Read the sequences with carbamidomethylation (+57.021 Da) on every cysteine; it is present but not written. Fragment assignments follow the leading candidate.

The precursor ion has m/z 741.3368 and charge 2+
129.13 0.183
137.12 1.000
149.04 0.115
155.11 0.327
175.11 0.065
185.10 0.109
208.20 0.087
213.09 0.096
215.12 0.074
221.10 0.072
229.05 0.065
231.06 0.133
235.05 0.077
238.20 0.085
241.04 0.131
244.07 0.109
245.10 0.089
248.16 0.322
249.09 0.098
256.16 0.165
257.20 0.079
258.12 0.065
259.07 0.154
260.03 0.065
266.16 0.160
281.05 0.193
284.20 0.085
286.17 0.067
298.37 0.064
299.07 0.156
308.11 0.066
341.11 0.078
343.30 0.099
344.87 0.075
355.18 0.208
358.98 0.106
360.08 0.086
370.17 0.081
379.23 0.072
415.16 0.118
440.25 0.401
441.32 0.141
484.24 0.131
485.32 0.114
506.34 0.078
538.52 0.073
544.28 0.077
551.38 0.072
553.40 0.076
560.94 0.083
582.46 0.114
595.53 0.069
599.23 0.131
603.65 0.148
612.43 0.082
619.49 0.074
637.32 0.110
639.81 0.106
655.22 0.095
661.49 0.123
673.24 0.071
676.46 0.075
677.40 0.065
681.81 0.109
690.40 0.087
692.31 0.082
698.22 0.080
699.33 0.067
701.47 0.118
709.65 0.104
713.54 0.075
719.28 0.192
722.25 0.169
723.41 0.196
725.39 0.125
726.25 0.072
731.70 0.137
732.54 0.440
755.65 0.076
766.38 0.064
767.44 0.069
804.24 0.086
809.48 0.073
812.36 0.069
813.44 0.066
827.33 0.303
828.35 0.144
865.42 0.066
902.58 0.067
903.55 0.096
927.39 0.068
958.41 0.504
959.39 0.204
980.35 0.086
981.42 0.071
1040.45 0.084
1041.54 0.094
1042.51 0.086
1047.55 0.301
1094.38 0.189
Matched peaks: 137.12 [y_1-H2O]; 155.11 [y_1]; 231.06 [a_2]; 241.04 [b_2-H2O]; 259.07 [b_2]; 266.16 [y_2-H2O]; 284.20 [y_2]; 355.18 [y_3]; 370.17 [b_3-H2O]; 484.24 [y_4]; 506.34 [b_4-H2O]; 599.23 [y_5]; 612.43 [y_10 2+]; 637.32 [b_5-H2O]; 655.22 [b_5]; 698.22 [y_6]; 732.54 [precursor-H2O 2+]; 766.38 [b_6-H2O]; 827.33 [y_7]; 828.35 [y_7 M+1]; 865.42 [b_7-H2O]; 958.41 [y_8]; 959.39 [y_8 M+1]; 980.35 [b_8-H2O]; 1094.38 [y_9]
Suggested sequence: EEEK[Label:13C(6)15N(2)]MEVDEAEK[Label:13C(6)15N(2)] (prob. 99%)
Calculated mass: 1480.6574 Da; Cleavages seen: 10 of 11; Protein match: 26S proteasome non-ATPase regulatory subunit 1 (PSMD1, Q99460); Position in protein: 850-861; Protein's organism: Homo sapiens; Neutral mass: 1480.659 Da

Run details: The material is from Homo sapiens. Human Hsp90β phosphorylation at two linker serines was measured in cultured cell lines by targeted mass spectrometry, and compared across stresses, drugs and cellular compartments. Wild type and a non-phosphorylatable double alanine mutant were also compared for interacting proteins. For these measurements the instrument was Orbitrap Fusion. Fragments were measured at unit resolution, so match them within 0.5 m/z.